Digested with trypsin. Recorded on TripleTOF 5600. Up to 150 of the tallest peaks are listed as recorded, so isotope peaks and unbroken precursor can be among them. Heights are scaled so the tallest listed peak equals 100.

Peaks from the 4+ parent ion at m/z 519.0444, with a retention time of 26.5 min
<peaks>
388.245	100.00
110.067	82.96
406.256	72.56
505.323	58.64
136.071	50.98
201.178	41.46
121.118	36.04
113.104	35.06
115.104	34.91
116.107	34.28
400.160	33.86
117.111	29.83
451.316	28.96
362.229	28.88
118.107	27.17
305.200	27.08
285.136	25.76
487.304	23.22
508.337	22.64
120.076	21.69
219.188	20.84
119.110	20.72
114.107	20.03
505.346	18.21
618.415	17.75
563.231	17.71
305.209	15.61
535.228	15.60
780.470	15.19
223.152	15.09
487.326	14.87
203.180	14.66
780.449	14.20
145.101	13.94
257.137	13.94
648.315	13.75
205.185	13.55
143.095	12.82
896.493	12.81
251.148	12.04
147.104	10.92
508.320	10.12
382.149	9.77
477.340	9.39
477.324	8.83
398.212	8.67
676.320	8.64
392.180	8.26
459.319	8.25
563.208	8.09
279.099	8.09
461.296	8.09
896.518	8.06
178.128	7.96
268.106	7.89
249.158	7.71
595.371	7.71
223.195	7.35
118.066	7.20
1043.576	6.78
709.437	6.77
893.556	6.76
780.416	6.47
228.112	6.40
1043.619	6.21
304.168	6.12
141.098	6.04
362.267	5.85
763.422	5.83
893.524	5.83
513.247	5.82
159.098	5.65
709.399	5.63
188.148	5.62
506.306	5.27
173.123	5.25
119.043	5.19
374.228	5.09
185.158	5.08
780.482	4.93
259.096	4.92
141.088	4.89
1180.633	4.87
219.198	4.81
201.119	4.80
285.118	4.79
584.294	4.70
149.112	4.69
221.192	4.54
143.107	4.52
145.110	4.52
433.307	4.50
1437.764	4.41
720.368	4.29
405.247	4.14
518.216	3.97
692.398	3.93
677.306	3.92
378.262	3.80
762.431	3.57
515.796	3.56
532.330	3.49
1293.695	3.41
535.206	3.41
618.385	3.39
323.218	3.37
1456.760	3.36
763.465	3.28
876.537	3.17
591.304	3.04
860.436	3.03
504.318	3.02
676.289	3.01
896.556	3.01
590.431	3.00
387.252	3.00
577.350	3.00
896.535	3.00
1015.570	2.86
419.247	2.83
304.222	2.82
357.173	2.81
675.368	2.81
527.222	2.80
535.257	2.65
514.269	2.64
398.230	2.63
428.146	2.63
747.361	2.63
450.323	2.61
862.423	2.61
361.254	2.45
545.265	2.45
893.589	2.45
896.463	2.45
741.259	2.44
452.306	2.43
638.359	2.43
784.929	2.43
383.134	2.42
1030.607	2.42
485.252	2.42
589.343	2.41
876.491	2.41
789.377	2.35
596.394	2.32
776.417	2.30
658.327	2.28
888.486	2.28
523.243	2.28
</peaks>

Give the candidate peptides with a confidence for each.
[iTRAQ8plex]-TVLYDFHIANSGK[iTRAQ8plex], 0.99

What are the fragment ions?
| m/z | ion |
|---|---|
| 113.10 | reporter |
| 114.11 | reporter |
| 115.10 | reporter |
| 116.11 | reporter |
| 117.11 | reporter |
| 118.11 | reporter |
| 119.11 | reporter |
| 121.12 | reporter |
| 305.21 | whole tag |
| 378.26 | a1 |
| 392.18 | int. LYD |
| 400.16 | int. DFH |
| 406.26 | b1 |
| 433.31 | y1-H2O |
| 451.32 | y1 |
| 477.34 | a2 |
| 487.33 | b2-H2O |
| 505.32 | b2 |
| 508.34 | y2 |
| 513.25 | int. DFHI |
| 515.80 | y7 2+ |
| 577.35 | y3-H2O |
| 589.34 | y8 2+ |
| 595.37 | y3 |
| 618.42 | b3 |
| 638.36 | b8-H2O 2+ |
| 692.40 | y4-NH3 |
| 709.40 | y4 |
| 762.43 | y5-H2O |
| 763.42 | y5-NH3 |
| 763.47 | b4-H2O |
| 776.42 | y11-NH3 2+ |
| 780.45 | y5 |
| 784.93 | y11 2+ |
| 876.49 | y6-NH3 |
| 893.52 | y6 |
| 896.49 | b5 |
| 1015.57 | a6 |
| 1030.61 | y7 |
| 1043.58 | b6 |
| 1180.63 | b7 |
| 1293.70 | b8 |
| 1437.76 | y10-H2O |

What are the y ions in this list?
y1, y2, y3, y4, y5, y6, y7, y8 and y11.

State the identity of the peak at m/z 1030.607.
m/z 1030.607 corresponds to y7, i.e. the last 7 residues (HIANSGK), charge 1+.

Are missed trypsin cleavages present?
Missed cleavages: none.